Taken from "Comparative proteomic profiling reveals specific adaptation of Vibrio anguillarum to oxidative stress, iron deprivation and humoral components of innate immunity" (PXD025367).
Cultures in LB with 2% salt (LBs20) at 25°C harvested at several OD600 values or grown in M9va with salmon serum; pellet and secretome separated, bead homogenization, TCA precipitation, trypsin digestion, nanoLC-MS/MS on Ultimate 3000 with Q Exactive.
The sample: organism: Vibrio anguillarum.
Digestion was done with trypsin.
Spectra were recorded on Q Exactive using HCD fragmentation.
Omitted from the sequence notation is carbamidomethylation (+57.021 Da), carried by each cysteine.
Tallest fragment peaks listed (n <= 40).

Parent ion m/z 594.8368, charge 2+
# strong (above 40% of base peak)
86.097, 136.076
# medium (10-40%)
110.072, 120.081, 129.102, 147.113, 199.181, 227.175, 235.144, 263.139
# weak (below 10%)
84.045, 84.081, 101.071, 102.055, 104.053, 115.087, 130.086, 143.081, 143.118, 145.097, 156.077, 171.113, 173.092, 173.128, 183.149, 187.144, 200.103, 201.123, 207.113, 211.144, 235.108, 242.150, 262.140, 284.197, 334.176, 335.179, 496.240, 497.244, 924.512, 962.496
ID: unassigned